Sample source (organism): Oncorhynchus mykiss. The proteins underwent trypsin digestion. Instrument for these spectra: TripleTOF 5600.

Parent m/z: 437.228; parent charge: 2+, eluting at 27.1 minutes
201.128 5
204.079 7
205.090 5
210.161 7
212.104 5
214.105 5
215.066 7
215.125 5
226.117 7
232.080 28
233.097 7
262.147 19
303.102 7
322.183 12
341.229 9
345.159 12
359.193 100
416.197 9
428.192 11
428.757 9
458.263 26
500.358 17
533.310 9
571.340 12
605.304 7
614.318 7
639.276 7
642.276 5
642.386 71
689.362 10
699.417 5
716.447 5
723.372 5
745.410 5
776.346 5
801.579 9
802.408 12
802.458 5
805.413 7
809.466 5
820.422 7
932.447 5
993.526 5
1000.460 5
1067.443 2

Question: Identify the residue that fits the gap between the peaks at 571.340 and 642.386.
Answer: The distance between the peaks is 71.046, which fits the residue mass of alanine (A), 71.037.

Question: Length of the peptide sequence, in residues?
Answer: The peptide has 8 residues.

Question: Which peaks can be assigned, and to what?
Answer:
  359.193 y3 +PDK
  458.263 y4 +V
  571.340 y5 +L
  642.386 y6 +A
  802.408 y7 +C[Carbamidomethyl]
  416.197 b4
  204.079 a2
  345.159 int. C[Carbamidomethyl]AL

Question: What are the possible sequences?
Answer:
- AC[Carbamidomethyl]ALVPDK (99%)

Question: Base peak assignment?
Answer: m/z 359.193 is y3: the last 3 residues (PDK), charge 1+.